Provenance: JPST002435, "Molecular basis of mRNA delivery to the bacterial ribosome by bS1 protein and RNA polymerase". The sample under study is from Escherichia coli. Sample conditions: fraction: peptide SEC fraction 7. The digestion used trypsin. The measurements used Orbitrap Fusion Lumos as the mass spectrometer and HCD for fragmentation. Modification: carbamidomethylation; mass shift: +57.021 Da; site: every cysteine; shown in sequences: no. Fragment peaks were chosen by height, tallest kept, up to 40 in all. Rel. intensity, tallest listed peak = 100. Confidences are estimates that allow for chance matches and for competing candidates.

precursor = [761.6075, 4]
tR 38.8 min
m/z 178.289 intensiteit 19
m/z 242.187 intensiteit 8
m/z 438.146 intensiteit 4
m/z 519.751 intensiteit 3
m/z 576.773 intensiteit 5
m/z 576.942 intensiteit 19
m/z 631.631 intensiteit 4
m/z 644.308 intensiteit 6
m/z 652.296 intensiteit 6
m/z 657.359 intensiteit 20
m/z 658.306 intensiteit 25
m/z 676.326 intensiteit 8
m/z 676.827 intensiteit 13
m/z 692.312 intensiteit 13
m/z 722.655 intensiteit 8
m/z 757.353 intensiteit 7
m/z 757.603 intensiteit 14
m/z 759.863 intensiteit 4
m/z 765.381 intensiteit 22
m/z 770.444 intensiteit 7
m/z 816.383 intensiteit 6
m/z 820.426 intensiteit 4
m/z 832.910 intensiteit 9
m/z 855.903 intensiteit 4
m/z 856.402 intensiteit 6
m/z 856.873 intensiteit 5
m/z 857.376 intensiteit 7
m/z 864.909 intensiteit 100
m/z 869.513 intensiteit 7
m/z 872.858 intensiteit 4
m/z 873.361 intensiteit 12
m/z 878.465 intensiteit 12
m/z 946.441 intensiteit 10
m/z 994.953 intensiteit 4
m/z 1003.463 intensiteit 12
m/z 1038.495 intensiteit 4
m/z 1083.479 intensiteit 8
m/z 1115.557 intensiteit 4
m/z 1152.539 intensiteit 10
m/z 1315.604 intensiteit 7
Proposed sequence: SGKYDTIICNYPNGDMVGHTGVM(ox)EAAVK
Confidence in the match: 90%
Alternative assignments: n/a
PTMs: oxidation on M23
Formula: C129H203N35O44S3
Theoretical neutral mass: 3042.3885 Da
Mass error: +4.1 ppm
Intensity explained: 70%
Bond coverage: 9 of 27
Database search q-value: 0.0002
From protein: 2,3-bisphosphoglycerate-independent phosphoglycerate mutase (gpmI, Q8XDE9)
Position in protein: 389-416
Residues whose order the peaks leave open: S1-T6, N13-V17, G18-T20, G21-K28
Identified fragments: 864.909 -> y17^2+ | 658.306 -> b11^2+ | 765.381 -> b7 | 576.942 -> y17^3+ | 757.603 -> precursor-NH3^4+ 13C | 1003.463 -> y19^2+ | 878.465 -> b8 | 946.441 -> y18^2+ | 1152.539 -> b10 | 832.910 -> y17-CH4SO^2+ | 1083.479 -> y20^2+ | 722.655 -> y20^3+ | 1315.604 -> b11 | 757.353 -> precursor-NH3^4+ | 856.402 -> y17-NH3^2+ | 652.296 -> b6 | 816.383 -> y16^2+ | 576.773 -> b10^2+ | 855.903 -> y17-H2O^2+ | 1038.495 -> b9 | 1115.557 -> y11 | 820.426 -> y8 | 438.146 -> int. CNY | 994.953 -> y19-NH3^2+ | 519.751 -> b9^2+